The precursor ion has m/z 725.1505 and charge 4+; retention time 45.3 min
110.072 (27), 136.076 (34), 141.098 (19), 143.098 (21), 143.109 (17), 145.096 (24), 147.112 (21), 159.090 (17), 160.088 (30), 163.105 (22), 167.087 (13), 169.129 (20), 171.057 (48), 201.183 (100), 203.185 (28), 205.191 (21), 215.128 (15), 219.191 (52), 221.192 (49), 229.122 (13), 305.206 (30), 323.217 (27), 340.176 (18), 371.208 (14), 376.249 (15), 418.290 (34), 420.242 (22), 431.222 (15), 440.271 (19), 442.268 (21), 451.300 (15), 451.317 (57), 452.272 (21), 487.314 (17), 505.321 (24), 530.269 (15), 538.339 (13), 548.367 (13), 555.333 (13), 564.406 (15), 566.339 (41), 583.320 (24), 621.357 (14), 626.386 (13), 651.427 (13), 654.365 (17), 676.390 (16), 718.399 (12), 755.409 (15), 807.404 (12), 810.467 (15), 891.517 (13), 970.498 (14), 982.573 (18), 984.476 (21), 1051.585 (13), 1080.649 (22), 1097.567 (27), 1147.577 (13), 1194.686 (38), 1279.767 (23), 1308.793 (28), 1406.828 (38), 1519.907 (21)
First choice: [iTRAQ8plex]-FMATNDLMTELQK[iTRAQ8plex]DSIK[iTRAQ8plex]
ID confidence: very high
PTMs: an iTRAQ 8-plex tag on the N-terminus, an iTRAQ 8-plex tag on K13 and an iTRAQ 8-plex tag on K17
Formula: C106[13C]21H213N30[15N]3O38S2
Theoretical neutral mass: 2896.5806 Da
Precursor mass error: -2.7 ppm
Backbone bonds with an ion: 9 of 16
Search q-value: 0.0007
Source protein: Cullin-associated NEDD8-dissociated protein 1 (Cand1, Q6ZQ38)
Location: 24-40
Measured neutral mass: 2896.573 Da
Order taken from the database: N5-D6, M8-D14
Assignments: {"y(1)": 451.317, "b(1)": 452.272, "a(2)": 555.333, "y(2)": 564.406, "b(2)": 583.320, "y(3)": 651.427, "b(3)": 654.365, "b(4)": 755.409, "b(6)": 984.476, "b(7)": 1097.567, "y(6)-H2O": 1308.793}

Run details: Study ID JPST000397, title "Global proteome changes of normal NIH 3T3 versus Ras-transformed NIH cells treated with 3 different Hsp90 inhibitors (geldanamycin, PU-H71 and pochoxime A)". The sample derives from Mus musculus. Protease used: trypsin. Spectrometer: TripleTOF 5600.